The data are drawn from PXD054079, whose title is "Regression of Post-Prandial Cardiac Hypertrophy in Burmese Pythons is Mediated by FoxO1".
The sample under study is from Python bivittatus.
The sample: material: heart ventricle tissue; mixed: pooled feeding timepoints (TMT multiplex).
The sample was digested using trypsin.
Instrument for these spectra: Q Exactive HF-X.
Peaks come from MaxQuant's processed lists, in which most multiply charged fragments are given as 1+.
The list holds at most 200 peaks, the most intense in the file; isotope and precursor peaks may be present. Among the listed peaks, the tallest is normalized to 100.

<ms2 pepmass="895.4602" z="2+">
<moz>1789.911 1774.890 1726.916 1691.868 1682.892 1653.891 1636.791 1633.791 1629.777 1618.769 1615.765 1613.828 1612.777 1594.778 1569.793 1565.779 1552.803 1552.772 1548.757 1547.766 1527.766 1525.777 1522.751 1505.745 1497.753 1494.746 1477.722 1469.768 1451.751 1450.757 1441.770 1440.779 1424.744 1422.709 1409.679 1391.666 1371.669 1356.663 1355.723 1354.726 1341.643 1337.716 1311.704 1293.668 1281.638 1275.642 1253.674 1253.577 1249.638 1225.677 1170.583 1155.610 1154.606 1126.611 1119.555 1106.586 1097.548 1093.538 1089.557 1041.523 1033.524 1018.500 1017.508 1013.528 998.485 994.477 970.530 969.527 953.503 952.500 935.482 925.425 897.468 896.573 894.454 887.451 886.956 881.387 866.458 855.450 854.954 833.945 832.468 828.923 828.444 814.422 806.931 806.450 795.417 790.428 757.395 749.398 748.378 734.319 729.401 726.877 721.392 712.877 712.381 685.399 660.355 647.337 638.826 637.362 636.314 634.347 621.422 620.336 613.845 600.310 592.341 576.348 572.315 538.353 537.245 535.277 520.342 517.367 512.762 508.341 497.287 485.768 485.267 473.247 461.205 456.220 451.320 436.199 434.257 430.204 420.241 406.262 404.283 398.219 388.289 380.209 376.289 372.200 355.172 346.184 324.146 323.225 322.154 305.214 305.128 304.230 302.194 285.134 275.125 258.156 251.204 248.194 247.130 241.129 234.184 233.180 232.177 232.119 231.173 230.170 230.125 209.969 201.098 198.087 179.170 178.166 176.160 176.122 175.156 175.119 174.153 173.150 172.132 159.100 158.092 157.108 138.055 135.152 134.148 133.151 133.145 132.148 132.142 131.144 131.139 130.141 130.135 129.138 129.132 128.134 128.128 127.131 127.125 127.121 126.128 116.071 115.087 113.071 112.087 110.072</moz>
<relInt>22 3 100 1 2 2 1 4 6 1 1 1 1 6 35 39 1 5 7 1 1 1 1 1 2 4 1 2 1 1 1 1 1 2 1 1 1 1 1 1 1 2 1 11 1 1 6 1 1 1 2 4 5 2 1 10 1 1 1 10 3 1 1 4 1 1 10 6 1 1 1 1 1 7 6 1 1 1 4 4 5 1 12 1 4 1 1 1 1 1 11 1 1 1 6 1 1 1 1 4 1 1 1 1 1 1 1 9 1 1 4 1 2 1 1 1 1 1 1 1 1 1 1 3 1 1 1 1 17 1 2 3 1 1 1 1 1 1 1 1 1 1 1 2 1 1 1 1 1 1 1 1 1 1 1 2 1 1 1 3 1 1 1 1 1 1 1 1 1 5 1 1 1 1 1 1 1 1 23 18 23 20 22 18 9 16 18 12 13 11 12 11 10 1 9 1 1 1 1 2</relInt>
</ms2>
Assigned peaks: 175.119 [y1], 322.154 [y2], 436.199 [y3], 537.245 [y4], 636.314 [y5], 749.398 [y6], 1033.524 [y8], 1170.583 [y9], 1356.663 [y10], 434.257 [b1], 620.336 [b2], 757.395 [b3], 1041.523 [b5], 1154.606 [b6], 1253.674 [b7], 1354.726 [b8], 157.108 [y1-H2O], 158.092 [y1-NH3], 258.156 [y2-CH4SO], 305.128 [y2-NH3], 372.200 [y3-CH4SO], 473.247 [y4-CH4SO], 572.315 [y5-CH4SO], 685.399 [y6-CH4SO], 832.468 [y7-CH4SO], 969.527 [y8-CH4SO], 1106.586 [y9-CH4SO], 1450.757 [b9-H2O], 406.262 [a1], 592.341 [a2], 729.401 [a3], 1013.528 [a5], 1126.611 [a6], 1225.677 [a7], 1789.911 [parent], 398.219 [internal HFL], 461.205 [internal WHH], 497.287 [internal HFLV], 535.277 [internal HHFL], 110.072 [immonium H], 112.087 [immonium R-NH3], 305.214 [tag ion], 126.128 [tag reporter], 127.121 [tag reporter], 127.125 [tag reporter], 127.131 [tag reporter], 128.128 [tag reporter], 128.134 [tag reporter], 129.132 [tag reporter], 129.138 [tag reporter], 130.135 [tag reporter], 130.141 [tag reporter], 131.139 [tag reporter], 131.144 [tag reporter], 132.142 [tag reporter], 132.148 [tag reporter], 133.145 [tag reporter], 133.151 [tag reporter], 134.148 [tag reporter], 135.152 [tag reporter], 176.122 [y1 13C], 1155.610 [b6 13C], 1355.723 [b8 13C], 1451.751 [b9-H2O 13C]
Possible peptides:
1. (tmtpro)-EWHHFLVTNM(ox)R [99%]
Modified residues: a TMTpro tag on the N-terminus and oxidation on M10 | Precursor mass error: +0.2 ppm | Backbone bonds with an ion: 9 of 10 | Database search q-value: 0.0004 | Observed mass: 1788.906 Da | Residues the ladder does not order: H4-F5